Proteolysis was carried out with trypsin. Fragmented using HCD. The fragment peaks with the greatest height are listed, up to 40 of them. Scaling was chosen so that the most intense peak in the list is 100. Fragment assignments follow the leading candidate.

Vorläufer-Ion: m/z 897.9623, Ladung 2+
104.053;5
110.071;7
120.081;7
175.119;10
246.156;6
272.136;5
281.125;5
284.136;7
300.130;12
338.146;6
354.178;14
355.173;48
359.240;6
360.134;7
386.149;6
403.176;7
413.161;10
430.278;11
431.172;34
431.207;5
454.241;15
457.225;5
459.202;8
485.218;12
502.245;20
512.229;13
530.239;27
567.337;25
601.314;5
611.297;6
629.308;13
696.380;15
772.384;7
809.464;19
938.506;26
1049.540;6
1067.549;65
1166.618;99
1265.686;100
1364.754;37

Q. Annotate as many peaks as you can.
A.
104.053,immonium M
110.071,immonium H
175.119,y1
246.156,y2
272.136,a5
300.130,b5
338.146,EHA internal
359.240,y3
403.176,a6
413.161,b6-H2O
430.278,y4
431.172,b6
502.245,a7
512.229,b7-H2O
530.239,b7
567.337,y5
601.314,a8
611.297,b8-H2O
629.308,b8
696.380,y6
809.464,y7
938.506,y8
1049.540,y9-H2O
1067.549,y9
1166.618,y10
1265.686,y11
1364.754,y12

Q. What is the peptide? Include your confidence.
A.
  AGGGGMVVVEELEHALAR [99%]

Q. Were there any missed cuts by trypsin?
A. There are none.

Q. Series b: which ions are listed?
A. b5, b6, b7 and b8.